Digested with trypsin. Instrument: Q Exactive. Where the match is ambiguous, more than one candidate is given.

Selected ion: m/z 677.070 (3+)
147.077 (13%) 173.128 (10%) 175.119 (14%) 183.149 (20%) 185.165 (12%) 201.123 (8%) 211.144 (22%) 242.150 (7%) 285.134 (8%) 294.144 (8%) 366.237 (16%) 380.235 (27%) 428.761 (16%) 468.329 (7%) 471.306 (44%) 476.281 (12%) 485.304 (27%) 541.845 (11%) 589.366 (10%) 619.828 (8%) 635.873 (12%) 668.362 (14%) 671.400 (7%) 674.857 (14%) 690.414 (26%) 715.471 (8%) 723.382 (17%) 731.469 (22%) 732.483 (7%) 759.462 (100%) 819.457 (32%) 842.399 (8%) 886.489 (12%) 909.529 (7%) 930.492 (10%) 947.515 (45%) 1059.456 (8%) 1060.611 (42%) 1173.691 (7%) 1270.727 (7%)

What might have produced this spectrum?
LVVRPGHPLLQETITLSR - secure, 99%

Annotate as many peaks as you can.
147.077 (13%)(?) 173.128 (10%)(int. LS-CO) 175.119 (14%)(y1) 183.149 (20%)(int. PL-CO) 185.165 (12%)(a2) 201.123 (8%)(int. LS) 211.144 (22%)(int. PL) 242.150 (7%)(int. LQ) 285.134 (8%)(?) 294.144 (8%)(?) 366.237 (16%)(?) 380.235 (27%)(b7^2) 428.761 (16%)(b8^2) 468.329 (7%)(b4) 471.306 (44%)(?) 476.281 (12%)(y4) 485.304 (27%)(b9^2) 541.845 (11%)(b10^2) 589.366 (10%)(y5) 619.828 (8%)(?) 635.873 (12%)(y11^2) 668.362 (14%)(?) 671.400 (7%)(?) 674.857 (14%)(?) 690.414 (26%)(y6) 715.471 (8%)(?) 723.382 (17%)(?) 731.469 (22%)(a7) 732.483 (7%)(?) 759.462 (100%)(b7) 819.457 (32%)(y7) 842.399 (8%)(?) 886.489 (12%)(?) 909.529 (7%)(?) 930.492 (10%)(y8-NH3) 947.515 (45%)(y8) 1059.456 (8%)(?) 1060.611 (42%)(?) 1173.691 (7%)(y10) 1270.727 (7%)(y11)

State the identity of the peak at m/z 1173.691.
Peak m/z 1173.691 -> y10: the last 10 residues (LLQETITLSR), charge 1+.

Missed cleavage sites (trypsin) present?
No site was missed.